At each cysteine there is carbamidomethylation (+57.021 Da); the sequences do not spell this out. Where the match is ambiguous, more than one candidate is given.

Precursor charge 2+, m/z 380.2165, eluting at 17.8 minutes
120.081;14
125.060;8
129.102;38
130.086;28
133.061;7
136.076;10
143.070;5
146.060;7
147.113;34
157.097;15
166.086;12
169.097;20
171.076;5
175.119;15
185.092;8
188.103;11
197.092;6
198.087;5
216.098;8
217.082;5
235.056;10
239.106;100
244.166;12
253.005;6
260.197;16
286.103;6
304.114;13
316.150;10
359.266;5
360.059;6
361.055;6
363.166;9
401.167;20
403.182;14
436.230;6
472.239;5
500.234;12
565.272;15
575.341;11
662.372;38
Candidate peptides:
1) PSSEVIK - 85%
2) something else - 15%
PTMs: none
Intensity explained: 47%
Bond coverage: 5 of 6
Peaks accounted for: y1 = 147.113; y2 = 260.197; y3 = 359.266; y5 = 575.341; y6 = 662.372; b2 = 185.092; b4 = 401.167; b5 = 500.234; y1-H2O = 129.102; y1-NH3 = 130.086; a2 = 157.097; a5 = 472.239; SSE-H2O internal = 286.103; SSE internal = 304.114; SEV internal = 316.150; SSEV internal = 403.182

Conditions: Taxonomy: Homo sapiens. The sample: strain: MOLM-14; material: cells; genotype: NRAS G12C; extract: multiplexed kinase inhibitor bead enrichment. Digested with trypsin. The instrument was Q Exactive HF, and the fragmentation method was HCD.